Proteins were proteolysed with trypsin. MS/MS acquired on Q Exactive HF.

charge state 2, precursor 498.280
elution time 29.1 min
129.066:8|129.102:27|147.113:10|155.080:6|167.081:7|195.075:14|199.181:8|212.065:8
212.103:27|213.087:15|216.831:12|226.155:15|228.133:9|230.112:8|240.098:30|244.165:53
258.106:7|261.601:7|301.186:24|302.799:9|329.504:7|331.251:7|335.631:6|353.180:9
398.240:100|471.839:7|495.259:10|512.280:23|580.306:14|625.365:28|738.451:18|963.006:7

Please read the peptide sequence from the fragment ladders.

The precursor at m/z 498.280 with charge 2+ has a neutral mass of 994.545 Da.

y series, C-terminal residue first, counted from water plus a proton (19.018):
y1 147.113: +128.095 = K
y2 244.165: +97.052 = P
y3 301.186: +57.021 = G
y4 398.240: +97.054 = P
y5 512.280: +114.040 = N
y6 625.365: +113.085 = L/I
y7 738.451: +113.086 = L/I
Remaining mass between the last y ion and MH+: 257.10 = possibly A + W, or E + Q (order not shown)

Result: [257.10 Da]LLNPGPK, incomplete where a mass is shown. L stands for leucine or isoleucine, which have the same mass.

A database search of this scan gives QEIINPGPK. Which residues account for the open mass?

- QE: calculated 257.101, observed 257.10
The peptide's calculated mass is 994.545 Da.

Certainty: 0.99
Annotation: y1-H2O at 129.102 | y1 at 147.113 | internal-PG at 155.080 | internal-NP at 212.103 | y2-H2O at 226.155 | internal-IN at 228.133 | a2 at 230.112 | b2-H2O at 240.098 | y2 at 244.165 | b2 at 258.106 | y3 at 301.186 | b3-H2O at 353.180 | y4 at 398.240 | y5-NH3 at 495.259 | y5 at 512.280 | b5-H2O at 580.306 | y6 at 625.365 | y7 at 738.451